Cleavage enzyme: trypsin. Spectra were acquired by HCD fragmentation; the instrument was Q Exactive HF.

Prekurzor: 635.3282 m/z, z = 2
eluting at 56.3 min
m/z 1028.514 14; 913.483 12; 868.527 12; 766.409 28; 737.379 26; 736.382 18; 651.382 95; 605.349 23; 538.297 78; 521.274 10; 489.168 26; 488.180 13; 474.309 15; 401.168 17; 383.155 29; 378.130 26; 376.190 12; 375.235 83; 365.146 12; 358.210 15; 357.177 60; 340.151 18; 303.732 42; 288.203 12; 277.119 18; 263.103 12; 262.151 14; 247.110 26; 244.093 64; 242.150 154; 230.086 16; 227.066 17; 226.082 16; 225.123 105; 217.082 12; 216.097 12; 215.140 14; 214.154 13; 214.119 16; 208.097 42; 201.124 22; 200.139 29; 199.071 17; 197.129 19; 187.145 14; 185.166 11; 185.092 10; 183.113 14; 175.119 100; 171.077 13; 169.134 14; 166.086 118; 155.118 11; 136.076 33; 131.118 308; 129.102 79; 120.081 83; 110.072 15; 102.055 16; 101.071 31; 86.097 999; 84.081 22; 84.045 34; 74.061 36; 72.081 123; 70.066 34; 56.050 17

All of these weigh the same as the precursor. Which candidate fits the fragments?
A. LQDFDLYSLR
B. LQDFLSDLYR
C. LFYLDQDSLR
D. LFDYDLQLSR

The answer is A, LQDFDLYSLR. Ion matches (b and y): 10 for A, 6 for B, 3 for C and 4 for D.

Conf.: near certain, 99%
Explained peaks: imm Q-NH3 = 84.045 | imm L/I = 86.097 | imm Q = 101.071 | imm F = 120.081 | imm Y = 136.076 | y1 = 175.119 | SL-H2O internal = 183.113 | SL internal = 201.124 | a2 = 214.154 | QD-CO internal = 216.097 | b2-NH3 = 225.123 | b2 = 242.150 | QD internal = 244.093 | DF internal = 263.103 | y2 = 288.203 | b3-NH3 = 340.151 | b3 = 357.177 | y3-NH3 = 358.210 | y3 = 375.235 | DFD internal = 378.130 | y4-NH3 = 521.274 | y4 = 538.297 | y5 = 651.382 | y6 = 766.409 | y7 = 913.483 | y8 = 1028.514